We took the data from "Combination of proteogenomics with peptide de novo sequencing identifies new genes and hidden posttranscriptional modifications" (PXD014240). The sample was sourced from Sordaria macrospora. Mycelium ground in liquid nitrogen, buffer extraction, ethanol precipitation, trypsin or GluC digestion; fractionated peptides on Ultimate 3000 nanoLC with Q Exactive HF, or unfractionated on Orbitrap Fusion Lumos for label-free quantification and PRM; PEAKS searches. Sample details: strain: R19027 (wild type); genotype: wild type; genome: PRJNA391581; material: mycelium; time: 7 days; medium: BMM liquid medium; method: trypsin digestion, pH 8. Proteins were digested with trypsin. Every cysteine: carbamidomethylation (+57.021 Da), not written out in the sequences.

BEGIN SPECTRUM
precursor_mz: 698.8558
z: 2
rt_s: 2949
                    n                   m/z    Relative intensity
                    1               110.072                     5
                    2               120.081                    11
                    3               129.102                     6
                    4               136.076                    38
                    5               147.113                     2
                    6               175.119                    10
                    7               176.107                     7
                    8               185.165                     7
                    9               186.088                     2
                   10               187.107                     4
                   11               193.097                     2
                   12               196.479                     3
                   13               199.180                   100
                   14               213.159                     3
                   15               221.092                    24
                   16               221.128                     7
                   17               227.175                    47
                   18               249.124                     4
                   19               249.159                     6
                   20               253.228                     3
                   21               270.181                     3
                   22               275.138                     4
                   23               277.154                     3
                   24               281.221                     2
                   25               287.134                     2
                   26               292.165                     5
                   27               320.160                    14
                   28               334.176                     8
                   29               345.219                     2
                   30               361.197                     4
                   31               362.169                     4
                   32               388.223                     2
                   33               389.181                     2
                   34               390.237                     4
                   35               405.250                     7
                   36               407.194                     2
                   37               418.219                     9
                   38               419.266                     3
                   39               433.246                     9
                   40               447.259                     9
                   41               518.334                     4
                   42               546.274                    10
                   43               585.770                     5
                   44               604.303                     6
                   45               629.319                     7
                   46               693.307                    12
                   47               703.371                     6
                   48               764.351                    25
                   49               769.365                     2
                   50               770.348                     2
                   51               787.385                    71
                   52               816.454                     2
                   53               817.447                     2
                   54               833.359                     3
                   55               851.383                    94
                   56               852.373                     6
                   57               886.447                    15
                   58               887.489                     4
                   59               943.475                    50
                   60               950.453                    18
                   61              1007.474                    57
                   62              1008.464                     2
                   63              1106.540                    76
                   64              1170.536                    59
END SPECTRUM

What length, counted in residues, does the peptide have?
Residue count: 12.

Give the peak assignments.
ion	m/z
immonium Y	136.08
y_1	175.12
internal QG	186.09
internal VS	187.11
internal YG-CO	193.10
a_2	199.18
internal YG	221.09
b_2	227.18
internal IY-CO	249.16
internal IY	277.15
internal YGV	320.16
internal IYG	334.18
y_2	361.20
b_3	390.24
internal YGVS	407.19
y_3	418.22
a_4	419.27
internal IYGV	433.25
b_4	447.26
y_4	546.27
y_10++	585.77
y_5-CH4SO	629.32
y_5	693.31
y_6	764.35
y_7-CH4SO	787.39
y_7	851.38
y_8-CH4SO	886.45
y_9-CH4SO	943.48
y_8	950.45
y_9	1007.47
y_10-CH4SO	1106.54
y_10	1170.54

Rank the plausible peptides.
{"LIYGVSAM[+15.9949]QGWR": "99%"}

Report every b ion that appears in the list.
b2, b3 and b4.

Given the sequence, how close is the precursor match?
Calculation gives m/z 698.8557, hence an error of +0.1 ppm.